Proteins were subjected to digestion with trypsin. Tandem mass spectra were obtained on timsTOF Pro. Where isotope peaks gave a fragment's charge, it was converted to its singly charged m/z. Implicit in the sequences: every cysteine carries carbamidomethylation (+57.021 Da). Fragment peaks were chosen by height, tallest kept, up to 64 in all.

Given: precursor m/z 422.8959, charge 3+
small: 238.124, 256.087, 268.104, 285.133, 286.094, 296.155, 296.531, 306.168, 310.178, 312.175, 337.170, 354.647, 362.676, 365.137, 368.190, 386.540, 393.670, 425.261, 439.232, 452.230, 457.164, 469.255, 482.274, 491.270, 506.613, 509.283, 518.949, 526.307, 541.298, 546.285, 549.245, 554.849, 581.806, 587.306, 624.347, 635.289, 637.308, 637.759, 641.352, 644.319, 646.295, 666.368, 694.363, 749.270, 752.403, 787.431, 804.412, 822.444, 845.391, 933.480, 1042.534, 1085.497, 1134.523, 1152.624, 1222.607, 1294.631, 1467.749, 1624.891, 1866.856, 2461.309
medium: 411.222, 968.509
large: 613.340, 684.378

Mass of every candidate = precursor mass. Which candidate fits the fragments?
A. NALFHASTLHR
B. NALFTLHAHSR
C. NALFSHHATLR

Final answer: A, NALFHASTLHR. Counting the matched b and y ions gives 9 for A, 4 for B and 4 for C.

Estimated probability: 99%
Ions assigned: 285.133 (internal FH) | 312.175 (y2+) | 362.676 (b7-NH3++) | 411.222 (y7++) | 425.261 (y3+) | 439.232 (internal STLH) | 469.255 (internal ALFH) | 509.283 (y4-NH3+) | 526.307 (y4+) | 541.298 (y9++) | 613.340 (y5+) | 637.308 (b6-NH3+) | 666.368 (y6-H2O+) | 684.378 (y6+) | 804.412 (y7-NH3+) | 968.509 (y8+) | 1152.624 (y10+)